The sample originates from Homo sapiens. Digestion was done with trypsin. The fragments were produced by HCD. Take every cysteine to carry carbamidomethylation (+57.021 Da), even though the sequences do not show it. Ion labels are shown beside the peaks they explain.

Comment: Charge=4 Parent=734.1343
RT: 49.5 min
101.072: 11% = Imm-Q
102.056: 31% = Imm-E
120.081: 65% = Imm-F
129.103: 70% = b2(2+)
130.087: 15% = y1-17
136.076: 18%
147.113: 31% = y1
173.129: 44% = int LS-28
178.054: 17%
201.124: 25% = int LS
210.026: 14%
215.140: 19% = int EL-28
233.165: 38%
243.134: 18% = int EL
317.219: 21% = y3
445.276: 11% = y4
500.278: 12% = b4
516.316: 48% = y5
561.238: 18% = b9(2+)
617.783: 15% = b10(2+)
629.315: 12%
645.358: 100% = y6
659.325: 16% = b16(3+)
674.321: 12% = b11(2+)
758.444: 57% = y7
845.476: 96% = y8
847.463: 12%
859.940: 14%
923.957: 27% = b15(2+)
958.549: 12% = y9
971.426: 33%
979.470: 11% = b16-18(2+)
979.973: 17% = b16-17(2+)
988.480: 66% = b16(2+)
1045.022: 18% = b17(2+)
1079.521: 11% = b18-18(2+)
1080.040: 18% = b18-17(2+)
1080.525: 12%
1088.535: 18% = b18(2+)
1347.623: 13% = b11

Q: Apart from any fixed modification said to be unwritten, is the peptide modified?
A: The answer is no.

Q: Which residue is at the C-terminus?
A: K (lysine).

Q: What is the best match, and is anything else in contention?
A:
  KKQDFDEDDILKELEELSLEAQGIK (confidence 0.99)

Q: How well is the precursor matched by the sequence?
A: Using the theoretical m/z of 734.1302, one obtains an error of +5.6 ppm.